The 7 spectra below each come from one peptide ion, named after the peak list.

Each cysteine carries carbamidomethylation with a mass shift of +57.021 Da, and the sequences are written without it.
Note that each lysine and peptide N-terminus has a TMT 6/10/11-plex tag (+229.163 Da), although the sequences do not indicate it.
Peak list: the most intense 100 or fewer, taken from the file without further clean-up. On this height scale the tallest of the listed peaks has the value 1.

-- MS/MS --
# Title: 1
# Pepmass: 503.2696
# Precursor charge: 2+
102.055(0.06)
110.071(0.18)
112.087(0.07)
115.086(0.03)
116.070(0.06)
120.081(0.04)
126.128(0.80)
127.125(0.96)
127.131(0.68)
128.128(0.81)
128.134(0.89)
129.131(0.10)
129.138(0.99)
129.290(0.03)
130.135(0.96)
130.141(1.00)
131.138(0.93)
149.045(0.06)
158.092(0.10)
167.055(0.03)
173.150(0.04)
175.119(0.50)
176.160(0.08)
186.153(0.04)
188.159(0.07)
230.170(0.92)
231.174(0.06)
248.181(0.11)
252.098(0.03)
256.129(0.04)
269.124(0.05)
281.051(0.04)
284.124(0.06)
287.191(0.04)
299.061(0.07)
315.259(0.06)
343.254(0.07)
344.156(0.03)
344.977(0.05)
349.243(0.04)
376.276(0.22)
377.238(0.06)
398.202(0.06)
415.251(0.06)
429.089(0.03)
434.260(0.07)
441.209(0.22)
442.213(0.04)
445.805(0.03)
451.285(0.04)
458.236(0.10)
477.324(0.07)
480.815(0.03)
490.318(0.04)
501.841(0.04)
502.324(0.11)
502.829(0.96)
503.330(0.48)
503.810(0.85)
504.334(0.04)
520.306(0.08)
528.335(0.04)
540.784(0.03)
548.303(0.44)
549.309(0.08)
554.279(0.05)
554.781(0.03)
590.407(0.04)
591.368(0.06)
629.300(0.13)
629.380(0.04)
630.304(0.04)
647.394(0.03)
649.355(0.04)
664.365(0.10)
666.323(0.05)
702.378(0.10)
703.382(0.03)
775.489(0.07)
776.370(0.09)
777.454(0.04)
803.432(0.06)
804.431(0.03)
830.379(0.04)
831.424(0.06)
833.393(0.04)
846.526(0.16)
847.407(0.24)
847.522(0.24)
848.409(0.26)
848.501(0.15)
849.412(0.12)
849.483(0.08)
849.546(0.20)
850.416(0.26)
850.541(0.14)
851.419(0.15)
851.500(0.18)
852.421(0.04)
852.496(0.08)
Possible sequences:
- FGNPGER | confident
Share of listed intensity explained: 61% | Protein's organism: Rattus norvegicus
Fragment ions: reporter ion (130.141); reporter ion (129.138); reporter ion (127.125); reporter ion (130.135); reporter ion (131.138); intact tag (230.170); reporter ion (128.134); reporter ion (128.128); reporter ion (126.128); reporter ion (127.131); y1 (175.119); b3 (548.303); y4-NH3 (441.209); y6 (629.300); y4 (458.236); b5 (702.378); y1-NH3 (158.092); reporter ion (129.131); a3 (520.306); b3 iso1 (549.309); R-NH3 immonium (112.087); b2 (434.260); b6 (831.424); b1 (377.238); int PGE (284.124); intact tag iso1 (231.174); E immonium (102.055); int GNP (269.124); y4-NH3 iso1 (442.213); F immonium (120.081); a1 (349.243); y6 iso1 (630.304); b5 iso1 (703.382); y3-NH3 (344.156)

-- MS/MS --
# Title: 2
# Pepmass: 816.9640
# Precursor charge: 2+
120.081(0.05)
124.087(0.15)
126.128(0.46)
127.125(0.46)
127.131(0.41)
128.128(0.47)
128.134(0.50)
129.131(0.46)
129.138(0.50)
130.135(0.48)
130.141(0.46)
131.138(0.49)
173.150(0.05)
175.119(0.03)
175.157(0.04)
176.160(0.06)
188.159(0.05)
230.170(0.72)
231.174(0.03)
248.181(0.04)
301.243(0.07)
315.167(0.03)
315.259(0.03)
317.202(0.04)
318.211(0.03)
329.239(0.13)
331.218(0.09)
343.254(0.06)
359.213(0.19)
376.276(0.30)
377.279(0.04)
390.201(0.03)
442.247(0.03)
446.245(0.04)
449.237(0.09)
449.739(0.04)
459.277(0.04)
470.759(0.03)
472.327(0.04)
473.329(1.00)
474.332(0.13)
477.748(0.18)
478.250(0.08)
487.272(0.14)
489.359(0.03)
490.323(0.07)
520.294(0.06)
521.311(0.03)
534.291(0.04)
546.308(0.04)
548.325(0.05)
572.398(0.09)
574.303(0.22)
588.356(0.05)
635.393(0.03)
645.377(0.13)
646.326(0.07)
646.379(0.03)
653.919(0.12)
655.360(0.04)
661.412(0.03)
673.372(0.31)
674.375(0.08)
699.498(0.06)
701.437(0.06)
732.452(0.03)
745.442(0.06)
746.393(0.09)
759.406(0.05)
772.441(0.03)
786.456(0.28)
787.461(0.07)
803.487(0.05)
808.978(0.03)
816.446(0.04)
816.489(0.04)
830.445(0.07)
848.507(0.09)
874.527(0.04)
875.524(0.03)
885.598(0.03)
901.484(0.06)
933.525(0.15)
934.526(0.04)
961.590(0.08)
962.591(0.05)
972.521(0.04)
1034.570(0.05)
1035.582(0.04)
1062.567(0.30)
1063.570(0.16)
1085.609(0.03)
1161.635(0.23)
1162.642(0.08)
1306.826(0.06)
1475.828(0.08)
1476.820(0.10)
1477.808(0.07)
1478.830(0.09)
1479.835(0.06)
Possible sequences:
- SEAELAAALGDK | fairly confident
Share of listed intensity explained: 51% | Protein's organism: Rattus norvegicus
Fragment ions: intact tag (230.170); reporter ion (128.134); reporter ion (129.138); reporter ion (131.138); reporter ion (130.135); reporter ion (128.128); reporter ion (126.128); reporter ion (129.131); reporter ion (130.141); reporter ion (127.125); reporter ion (127.131); y1 (376.276); y6-NH3 (786.456); b6 (830.445); y6-NH3 iso1 (787.461); b4 (646.326); b7 (901.484); y6 (803.487); b5 (759.406); y3 (548.325); b8 (972.521); b1 (317.202); y1 iso1 (377.279); b2 (446.245); y7 (874.527); y7 iso1 (875.524); y4 (661.412); y5 (732.452); b9 (1085.609); intact tag iso1 (231.174)

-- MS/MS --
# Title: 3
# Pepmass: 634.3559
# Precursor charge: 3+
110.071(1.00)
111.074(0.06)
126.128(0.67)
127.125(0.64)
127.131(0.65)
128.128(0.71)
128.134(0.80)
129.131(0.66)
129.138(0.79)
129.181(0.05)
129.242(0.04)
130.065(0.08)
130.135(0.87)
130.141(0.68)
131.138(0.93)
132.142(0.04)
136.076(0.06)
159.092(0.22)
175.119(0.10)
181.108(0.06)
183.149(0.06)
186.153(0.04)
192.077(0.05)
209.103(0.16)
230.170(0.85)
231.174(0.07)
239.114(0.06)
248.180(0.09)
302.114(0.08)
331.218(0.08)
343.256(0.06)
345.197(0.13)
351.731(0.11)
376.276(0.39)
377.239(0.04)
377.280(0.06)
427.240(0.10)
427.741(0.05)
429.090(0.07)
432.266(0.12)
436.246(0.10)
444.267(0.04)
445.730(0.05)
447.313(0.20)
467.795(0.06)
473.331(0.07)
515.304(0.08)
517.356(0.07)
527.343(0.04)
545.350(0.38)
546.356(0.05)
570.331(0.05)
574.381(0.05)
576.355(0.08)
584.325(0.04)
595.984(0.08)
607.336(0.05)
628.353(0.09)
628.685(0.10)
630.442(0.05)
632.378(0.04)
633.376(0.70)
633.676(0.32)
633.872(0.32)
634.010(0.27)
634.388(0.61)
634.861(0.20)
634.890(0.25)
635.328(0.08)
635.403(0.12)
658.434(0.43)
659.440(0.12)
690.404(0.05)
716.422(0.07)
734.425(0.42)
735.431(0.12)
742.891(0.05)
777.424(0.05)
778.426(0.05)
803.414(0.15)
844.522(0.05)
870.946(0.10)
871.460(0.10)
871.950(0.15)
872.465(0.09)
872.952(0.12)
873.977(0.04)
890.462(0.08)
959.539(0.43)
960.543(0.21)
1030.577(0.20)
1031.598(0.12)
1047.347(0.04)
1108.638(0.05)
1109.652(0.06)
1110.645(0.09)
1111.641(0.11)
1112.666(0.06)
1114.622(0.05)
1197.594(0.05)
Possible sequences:
- TTIIWDAHTGEAK | confident
Share of listed intensity explained: 69%
Fragment ions: H immonium (110.071); reporter ion (131.138); reporter ion (130.135); intact tag (230.170); reporter ion (128.134); reporter ion (129.138); reporter ion (128.128); reporter ion (130.141); reporter ion (126.128); reporter ion (129.131); reporter ion (127.131); reporter ion (127.125); b4 (658.434); b6 (959.539); y5 (734.425); y1 (376.276); b3 (545.350); W immonium (159.092); b6 iso1 (960.543); b7 (1030.577); y2 (447.313); int AH (209.103); b2 (432.266); b4 iso1 (659.440); y5 iso1 (735.431); y6-H2O^2 (427.240); y6^2 (436.246); prec-H2O^3 iso1 (628.685); prec-H2O^3 (628.353); int WD (302.114); y3 (576.355); b1 (331.218); a3 (517.356); intact tag iso1 (231.174); H immonium iso1 (111.074); int AH-CO (181.108); y1 iso1 (377.280); int HT (239.114); a4 (630.442); b3 iso1 (546.356); y6-H2O^2 iso1 (427.741); reporter ion iso1 (132.142); b8^2 (584.325); b3-H2O (527.343)

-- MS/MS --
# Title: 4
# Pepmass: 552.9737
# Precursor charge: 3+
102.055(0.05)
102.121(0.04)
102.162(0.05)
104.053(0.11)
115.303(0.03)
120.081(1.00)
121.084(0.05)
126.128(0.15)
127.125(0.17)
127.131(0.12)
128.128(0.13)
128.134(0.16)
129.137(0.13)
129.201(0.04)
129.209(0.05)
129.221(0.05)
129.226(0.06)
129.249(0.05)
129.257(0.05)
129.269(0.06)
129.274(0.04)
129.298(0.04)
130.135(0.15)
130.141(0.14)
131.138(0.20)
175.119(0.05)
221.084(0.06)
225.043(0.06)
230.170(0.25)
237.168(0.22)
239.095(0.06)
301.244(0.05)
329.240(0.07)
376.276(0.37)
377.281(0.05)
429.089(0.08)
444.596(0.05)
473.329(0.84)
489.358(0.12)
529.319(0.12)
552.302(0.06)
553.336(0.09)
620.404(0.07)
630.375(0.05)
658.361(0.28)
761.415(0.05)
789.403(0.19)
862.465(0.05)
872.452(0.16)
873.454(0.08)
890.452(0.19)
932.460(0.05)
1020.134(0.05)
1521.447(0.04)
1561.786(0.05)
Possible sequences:
- VAEEMTFFPK | confident
Share of listed intensity explained: 75% | Protein's organism: Rattus norvegicus
Fragment ions: F immonium (120.081); y2 (473.329); y1 (376.276); b4 (658.361); intact tag (230.170); y2^2 (237.168); reporter ion (131.138); b6 (890.452); b5 (789.403); reporter ion (127.125); reporter ion (128.134); reporter ion (130.135); reporter ion (126.128); reporter ion (130.141); reporter ion (129.137); reporter ion (128.128); reporter ion (127.131); b3 (529.319); M immonium (104.053); b1 (329.240); y3 (620.404); E immonium (102.055); a1 (301.244); y1 iso1 (377.281); F immonium iso1 (121.084)

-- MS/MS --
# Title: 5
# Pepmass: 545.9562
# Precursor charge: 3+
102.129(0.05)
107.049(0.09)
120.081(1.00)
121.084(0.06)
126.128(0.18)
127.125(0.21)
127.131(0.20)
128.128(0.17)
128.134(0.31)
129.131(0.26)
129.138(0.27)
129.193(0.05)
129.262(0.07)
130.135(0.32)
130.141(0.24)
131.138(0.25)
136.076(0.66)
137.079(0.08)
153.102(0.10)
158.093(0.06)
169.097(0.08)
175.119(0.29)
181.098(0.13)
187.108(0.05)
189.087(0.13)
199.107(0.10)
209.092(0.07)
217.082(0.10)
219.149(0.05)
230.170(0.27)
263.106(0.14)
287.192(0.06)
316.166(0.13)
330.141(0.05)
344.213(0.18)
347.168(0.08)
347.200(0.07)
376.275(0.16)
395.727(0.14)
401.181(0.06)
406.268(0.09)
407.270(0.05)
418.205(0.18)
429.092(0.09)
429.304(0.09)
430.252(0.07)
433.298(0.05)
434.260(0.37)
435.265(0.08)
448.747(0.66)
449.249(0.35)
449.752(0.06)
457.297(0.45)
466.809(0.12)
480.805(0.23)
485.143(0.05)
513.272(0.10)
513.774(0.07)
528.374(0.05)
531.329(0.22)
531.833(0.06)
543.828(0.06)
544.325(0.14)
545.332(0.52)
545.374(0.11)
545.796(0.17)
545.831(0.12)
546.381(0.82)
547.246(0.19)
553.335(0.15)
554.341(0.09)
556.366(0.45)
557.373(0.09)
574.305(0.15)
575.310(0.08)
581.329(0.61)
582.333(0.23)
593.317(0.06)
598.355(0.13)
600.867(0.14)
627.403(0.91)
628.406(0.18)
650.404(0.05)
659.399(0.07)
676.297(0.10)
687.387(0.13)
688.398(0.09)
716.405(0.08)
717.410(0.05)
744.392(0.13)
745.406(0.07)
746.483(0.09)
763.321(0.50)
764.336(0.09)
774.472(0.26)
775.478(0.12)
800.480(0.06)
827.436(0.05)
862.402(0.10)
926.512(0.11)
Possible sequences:
- NLVAFVSEEAGDR | confident
Share of listed intensity explained: 43% | Protein's organism: Rattus norvegicus
Fragment ions: F immonium (120.081); b4 (627.403); y7 (763.321); b2 (457.297); b3 (556.366); reporter ion (130.135); reporter ion (128.134); y1 (175.119); intact tag (230.170); reporter ion (129.138); b5 (774.472); reporter ion (129.131); reporter ion (131.138); reporter ion (130.141); reporter ion (127.125); reporter ion (127.131); b1 (344.213); y4 (418.205); reporter ion (126.128); b4 iso1 (628.406); reporter ion (128.128); b5 iso1 (775.478); a2 (429.304); b3 iso1 (557.373); y3 (347.168); y4-NH3 (401.181); y1-NH3 (158.093); F immonium iso1 (121.084); a3 (528.374); y3-NH3 (330.141)

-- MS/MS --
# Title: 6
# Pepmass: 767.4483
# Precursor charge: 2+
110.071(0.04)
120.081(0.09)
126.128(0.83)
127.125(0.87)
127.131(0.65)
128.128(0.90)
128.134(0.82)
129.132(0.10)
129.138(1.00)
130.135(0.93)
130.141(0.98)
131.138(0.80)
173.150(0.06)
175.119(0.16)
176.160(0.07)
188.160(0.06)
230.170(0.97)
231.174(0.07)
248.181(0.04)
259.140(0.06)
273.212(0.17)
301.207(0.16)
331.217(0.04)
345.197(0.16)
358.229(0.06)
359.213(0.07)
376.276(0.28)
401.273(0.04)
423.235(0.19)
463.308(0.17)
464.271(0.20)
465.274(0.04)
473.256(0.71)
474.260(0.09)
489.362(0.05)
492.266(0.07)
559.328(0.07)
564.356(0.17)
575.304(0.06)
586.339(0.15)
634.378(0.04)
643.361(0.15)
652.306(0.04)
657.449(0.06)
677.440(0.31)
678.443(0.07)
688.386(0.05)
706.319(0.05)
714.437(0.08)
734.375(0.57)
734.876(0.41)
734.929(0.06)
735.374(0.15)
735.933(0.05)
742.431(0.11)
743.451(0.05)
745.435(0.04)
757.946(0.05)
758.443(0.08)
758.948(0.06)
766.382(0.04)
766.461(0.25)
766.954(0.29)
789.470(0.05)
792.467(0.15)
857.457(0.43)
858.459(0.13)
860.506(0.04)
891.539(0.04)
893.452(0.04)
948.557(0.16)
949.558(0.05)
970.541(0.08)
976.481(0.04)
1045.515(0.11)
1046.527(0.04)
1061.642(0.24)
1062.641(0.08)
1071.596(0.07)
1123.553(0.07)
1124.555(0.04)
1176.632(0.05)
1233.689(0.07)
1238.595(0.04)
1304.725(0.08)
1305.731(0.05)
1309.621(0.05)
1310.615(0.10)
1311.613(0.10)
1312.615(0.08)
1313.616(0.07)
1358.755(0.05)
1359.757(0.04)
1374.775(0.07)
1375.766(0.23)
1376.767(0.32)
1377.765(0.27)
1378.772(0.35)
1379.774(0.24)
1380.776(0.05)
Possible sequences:
- AGDLGVDLTSK | confident
Share of listed intensity explained: 67% | Protein's organism: Rattus norvegicus
Fragment ions: reporter ion (129.138); reporter ion (130.141); intact tag (230.170); reporter ion (130.135); reporter ion (128.128); reporter ion (127.125); reporter ion (126.128); reporter ion (128.134); reporter ion (131.138); b3 (473.256); reporter ion (127.131); b7 (857.457); y4 (677.440); y1 (376.276); y8 (1061.642); y3 (564.356); a1 (273.212); y2 (463.308); y7 (948.557); b1 (301.207); y5 (792.467); b5 (643.361); b4 (586.339); b7 iso1 (858.459); b6 (742.431); reporter ion (129.132); b3 iso1 (474.260); prec-H2O^2 (758.443); b8 (970.541); y8 iso1 (1062.641); a6 (714.437); y4 iso1 (678.443); y10 (1233.689); intact tag iso1 (231.174); b9 (1071.596); prec-H2O^2 iso1 (758.948); b2 (358.229); y7 iso1 (949.558); y6 (891.539)

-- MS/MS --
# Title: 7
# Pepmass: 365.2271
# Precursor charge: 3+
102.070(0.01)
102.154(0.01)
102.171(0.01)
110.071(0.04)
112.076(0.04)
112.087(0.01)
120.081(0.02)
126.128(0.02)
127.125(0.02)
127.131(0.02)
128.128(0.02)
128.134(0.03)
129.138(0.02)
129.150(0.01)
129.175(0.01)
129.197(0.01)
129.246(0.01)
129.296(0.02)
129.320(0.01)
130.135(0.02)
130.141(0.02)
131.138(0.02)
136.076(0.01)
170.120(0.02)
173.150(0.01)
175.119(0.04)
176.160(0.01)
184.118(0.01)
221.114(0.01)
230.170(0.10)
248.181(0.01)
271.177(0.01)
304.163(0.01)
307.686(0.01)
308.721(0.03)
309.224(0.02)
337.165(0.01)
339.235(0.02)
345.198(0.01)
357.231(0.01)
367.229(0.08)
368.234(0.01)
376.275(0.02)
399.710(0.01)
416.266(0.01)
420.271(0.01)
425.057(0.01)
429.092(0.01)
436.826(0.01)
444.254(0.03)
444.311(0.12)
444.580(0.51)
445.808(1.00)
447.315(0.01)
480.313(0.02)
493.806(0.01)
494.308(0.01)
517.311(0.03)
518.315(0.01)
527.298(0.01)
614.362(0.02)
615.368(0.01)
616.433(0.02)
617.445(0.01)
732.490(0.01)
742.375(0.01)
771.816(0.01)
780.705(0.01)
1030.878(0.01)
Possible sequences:
- HLPTQLR | fairly confident
Share of listed intensity explained: 22% | Protein's organism: Rattus norvegicus
Fragment ions: intact tag (230.170); b1 (367.229); y1 (175.119); H immonium (110.071); y4 (517.311); reporter ion (128.134); a1 (339.235); y5 (614.362); reporter ion (128.128); reporter ion (130.135); reporter ion (130.141); reporter ion (129.138); reporter ion (127.125); b2 (480.313); reporter ion (131.138); reporter ion (126.128); reporter ion (127.131); y3 (416.266); b1 iso1 (368.234); y5^2 (307.686); y4 iso1 (518.315); y5 iso1 (615.368); b1^2 (184.118); y2-NH3 (271.177); R-NH3 immonium (112.087)

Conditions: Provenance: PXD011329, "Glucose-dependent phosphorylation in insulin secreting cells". The sample originates from Rattus norvegicus. Cleavage enzyme: trypsin. Instrument | LTQ Orbitrap Elite.